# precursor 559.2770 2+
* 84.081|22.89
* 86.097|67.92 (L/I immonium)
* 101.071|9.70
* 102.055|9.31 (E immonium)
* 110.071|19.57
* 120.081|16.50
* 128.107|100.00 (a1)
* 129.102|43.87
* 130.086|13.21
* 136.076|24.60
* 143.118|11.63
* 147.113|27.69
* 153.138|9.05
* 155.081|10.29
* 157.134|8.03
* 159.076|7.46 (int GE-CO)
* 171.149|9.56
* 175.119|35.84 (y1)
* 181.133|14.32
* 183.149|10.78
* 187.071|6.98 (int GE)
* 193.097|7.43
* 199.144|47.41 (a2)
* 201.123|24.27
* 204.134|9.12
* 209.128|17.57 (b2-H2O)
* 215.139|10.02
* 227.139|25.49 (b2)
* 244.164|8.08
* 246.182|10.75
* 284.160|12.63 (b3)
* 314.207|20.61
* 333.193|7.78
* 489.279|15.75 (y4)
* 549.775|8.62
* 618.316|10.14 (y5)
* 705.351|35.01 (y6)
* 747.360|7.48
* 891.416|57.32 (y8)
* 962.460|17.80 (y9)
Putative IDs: {"(+42.01)-LAGESESNLR": 0.80, "something unlisted": 0.20}

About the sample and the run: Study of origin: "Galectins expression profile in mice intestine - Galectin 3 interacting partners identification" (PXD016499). Sample origin: Mus musculus. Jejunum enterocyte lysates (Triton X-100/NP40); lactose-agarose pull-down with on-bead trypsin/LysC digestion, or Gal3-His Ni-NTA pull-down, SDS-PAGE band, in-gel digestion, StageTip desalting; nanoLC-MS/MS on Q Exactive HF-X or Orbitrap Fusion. Sample details: strain: C57BL/6; material: jejunum enterocytes. Digestion of the proteins employed trypsin. Fragmentation used: HCD.